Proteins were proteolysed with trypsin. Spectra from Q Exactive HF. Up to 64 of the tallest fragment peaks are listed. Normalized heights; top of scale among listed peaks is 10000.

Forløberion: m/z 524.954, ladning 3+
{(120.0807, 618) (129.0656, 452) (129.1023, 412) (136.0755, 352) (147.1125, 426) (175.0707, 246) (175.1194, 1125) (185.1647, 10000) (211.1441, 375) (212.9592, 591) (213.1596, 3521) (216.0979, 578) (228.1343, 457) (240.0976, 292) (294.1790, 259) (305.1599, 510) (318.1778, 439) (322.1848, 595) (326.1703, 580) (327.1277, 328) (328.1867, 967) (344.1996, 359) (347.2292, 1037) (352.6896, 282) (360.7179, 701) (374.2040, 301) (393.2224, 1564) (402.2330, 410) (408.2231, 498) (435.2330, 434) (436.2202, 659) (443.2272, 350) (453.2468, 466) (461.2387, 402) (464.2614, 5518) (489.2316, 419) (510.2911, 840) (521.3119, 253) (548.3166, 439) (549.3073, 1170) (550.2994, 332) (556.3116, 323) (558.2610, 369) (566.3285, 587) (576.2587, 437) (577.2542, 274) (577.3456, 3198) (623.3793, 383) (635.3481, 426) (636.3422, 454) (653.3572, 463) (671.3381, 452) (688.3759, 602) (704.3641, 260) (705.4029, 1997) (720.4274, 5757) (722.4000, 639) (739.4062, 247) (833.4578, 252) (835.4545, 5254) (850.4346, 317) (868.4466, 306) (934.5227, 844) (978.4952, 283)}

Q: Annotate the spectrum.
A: immonium F at 120.0807 | y(1) at 175.1194 | y(2)-NH3 at 305.1599 | y(2) at 322.1848 | y(3) at 393.2224 | b(4)-H2O at 435.2330 | b(4)-NH3 at 436.2202 | b(4) at 453.2468 | y(4) at 464.2614 | b(5)-H2O at 548.3166 | b(5)-NH3 at 549.3073 | b(5) at 566.3285 | y(5) at 577.3456 | b(6)-H2O at 635.3481 | b(6)-NH3 at 636.3422 | b(6) at 653.3572 | y(6)-NH3 at 688.3759 | y(6) at 705.4029 | y(7) at 833.4578 | b(8)-H2O at 850.4346 | b(8) at 868.4466 | b(9)-H2O at 978.4952

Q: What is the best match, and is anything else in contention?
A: QPINISSQQLAAFR (prob. 99%)
Looks chimeric with: LVDPLYSIK, charge 2, m/z 524.31; its peaks: y(1) at 147.1125 | b(2) at 213.1596 | b(3) at 328.1867 | y(3) at 347.2292 | y(4) at 510.2911 | y(5) at 623.3793 | y(6) at 720.4274 | y(7) at 835.4545 | y(8) at 934.5227